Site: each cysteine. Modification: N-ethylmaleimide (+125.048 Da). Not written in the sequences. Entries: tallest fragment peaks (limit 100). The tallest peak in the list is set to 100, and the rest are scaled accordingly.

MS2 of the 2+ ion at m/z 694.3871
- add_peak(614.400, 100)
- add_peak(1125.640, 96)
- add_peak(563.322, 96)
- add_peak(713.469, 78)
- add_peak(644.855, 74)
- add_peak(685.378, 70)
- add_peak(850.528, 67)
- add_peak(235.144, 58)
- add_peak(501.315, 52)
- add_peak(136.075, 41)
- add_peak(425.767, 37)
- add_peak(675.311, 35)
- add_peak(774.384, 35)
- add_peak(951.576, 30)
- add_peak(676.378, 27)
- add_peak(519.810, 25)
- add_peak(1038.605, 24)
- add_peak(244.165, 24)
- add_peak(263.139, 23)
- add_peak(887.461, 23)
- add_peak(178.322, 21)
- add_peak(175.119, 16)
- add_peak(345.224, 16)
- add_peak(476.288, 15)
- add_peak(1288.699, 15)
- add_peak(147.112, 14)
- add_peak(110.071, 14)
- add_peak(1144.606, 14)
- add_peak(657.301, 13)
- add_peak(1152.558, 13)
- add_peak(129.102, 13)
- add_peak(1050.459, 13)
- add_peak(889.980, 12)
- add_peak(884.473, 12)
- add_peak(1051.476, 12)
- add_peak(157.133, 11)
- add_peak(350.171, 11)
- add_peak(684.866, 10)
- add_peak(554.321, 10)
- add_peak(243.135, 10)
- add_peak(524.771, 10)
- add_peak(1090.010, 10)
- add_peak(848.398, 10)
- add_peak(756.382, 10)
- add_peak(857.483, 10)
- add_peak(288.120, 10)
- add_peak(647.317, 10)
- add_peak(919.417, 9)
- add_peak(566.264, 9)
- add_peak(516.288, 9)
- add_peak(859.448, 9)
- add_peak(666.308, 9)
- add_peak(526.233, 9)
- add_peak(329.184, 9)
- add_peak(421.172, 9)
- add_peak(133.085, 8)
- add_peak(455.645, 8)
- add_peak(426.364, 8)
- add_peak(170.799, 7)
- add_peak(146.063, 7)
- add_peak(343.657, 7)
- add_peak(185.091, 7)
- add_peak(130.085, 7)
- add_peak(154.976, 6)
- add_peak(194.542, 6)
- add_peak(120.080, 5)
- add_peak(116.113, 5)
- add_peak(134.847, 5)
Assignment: VYSSTHVIGVGIR
Assignment confidence: 0.99
Mass error: -1.7 ppm | Specificity: one end was not made by the enzyme
Fragment matches: {"110.071": "Imm-H", "136.075": "Imm-Y", "175.119": "y1+", "235.144": "a2+", "263.139": "b2+", "345.224": "y3+", "350.171": "b3+", "425.767": "y8++", "476.288": "y9++", "501.315": "y5+", "519.810": "y10++", "554.321": "y11-H2O++", "563.322": "y11++", "614.400": "y6+", "644.855": "y12++", "647.317": "a6+", "657.301": "b6-H2O+", "675.311": "b6+", "685.378": "prec-H2O++", "713.469": "y7+", "774.384": "b7+", "850.528": "y8+", "887.461": "b8+", "951.576": "y9+", "1038.605": "y10+", "1125.640": "y11+", "1288.699": "y12+"}

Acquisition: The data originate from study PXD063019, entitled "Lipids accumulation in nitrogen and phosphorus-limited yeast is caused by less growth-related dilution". The study covers Yarrowia lipolytica and Rhodotorula toruloides. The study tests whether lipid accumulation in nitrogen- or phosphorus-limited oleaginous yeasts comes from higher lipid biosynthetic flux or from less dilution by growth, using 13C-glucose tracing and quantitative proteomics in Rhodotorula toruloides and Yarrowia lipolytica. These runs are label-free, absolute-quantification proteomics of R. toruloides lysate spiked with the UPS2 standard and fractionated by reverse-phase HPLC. Sample details: strain: IFO0880; material: cells; method: label-free data-dependent acquisition, Orbitrap Fusion Lumos. The digest was prepared with trypsin. Fragmentation method: HCD.